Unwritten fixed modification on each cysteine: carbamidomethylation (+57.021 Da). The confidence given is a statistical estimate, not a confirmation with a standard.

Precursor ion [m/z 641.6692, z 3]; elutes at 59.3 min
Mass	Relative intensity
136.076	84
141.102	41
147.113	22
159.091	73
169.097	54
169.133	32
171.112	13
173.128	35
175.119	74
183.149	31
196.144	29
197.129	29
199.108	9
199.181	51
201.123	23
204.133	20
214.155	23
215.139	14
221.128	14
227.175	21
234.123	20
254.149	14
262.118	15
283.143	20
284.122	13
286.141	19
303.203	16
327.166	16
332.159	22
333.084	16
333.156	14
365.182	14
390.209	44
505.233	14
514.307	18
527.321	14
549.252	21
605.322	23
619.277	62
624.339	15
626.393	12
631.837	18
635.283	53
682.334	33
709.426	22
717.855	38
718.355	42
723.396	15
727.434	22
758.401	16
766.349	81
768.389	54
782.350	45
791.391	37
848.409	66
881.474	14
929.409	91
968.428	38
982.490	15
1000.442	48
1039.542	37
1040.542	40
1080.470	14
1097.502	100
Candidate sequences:
  IKDAVVTVPAYFNDSQR (firm)
Mods: none | Elemental formula: C86H135N23O27 | Calculated monoisotopic mass: 1921.9898 Da | Mass error: -2.1 ppm | Intensity explained: 37% | Order taken from the database: I1-V5, S15-Q16
Annotated peaks: 1097.502 y9 | 929.409 y7 | 136.076 Y immonium | 766.349 y6 | 175.119 y1 | 619.277 y5 | 1000.442 y8 | 390.209 y3 | 709.426 b7-H2O | 727.434 b7 | 332.159 internal PAY | 549.252 y9^2+ | 286.141 internal DAV | 758.401 b14-H2O^2+ | 1080.470 y9-NH3 | 527.321 b5 | 505.233 y4 | 626.393 b6

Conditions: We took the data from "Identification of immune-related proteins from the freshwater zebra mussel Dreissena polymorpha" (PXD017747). Sample from Dreissena polymorpha. Proteolysis was carried out with trypsin. Spectra from Q Exactive HF.